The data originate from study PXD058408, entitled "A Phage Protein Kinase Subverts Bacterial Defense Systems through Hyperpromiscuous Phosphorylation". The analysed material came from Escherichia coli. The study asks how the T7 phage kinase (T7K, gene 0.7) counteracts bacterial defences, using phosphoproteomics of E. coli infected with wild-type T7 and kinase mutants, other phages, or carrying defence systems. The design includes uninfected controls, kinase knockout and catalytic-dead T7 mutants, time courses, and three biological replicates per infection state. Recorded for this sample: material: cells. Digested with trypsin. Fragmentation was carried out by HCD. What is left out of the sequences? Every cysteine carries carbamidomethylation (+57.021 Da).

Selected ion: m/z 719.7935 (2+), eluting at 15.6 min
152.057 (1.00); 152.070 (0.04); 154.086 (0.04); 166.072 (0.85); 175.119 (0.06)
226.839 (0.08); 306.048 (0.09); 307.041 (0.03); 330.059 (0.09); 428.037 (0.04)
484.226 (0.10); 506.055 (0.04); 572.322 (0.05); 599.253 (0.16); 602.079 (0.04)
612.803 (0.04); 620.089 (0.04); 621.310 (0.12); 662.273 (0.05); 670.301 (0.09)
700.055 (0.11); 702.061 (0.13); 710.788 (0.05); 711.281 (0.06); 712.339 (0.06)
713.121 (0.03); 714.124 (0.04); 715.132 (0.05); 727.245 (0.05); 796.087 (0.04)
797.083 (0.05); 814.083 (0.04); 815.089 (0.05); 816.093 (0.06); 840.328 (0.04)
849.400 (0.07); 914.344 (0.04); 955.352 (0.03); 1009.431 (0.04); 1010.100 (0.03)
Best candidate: DANECHLN[+0.9840]GHDR, probability 99%
PTMs: deamidation on N8
Monoisotopic mass: 1437.5691 Da
Precursor mass error: +2.3 ppm
Bond coverage: 7 of 11
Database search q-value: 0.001
Precursor neutral mass: 1437.572 Da
Annotation: 175.12 = y1 | 484.23 = y4 | 599.25 = y5 | 712.34 = y6 | 849.40 = y7 | 1009.43 = y8 | 662.27 = y11^2+ | 727.25 = b6 | 840.33 = b7 | 955.35 = b8 | 710.79 = p-18^2+ | 711.28 = p-17^2+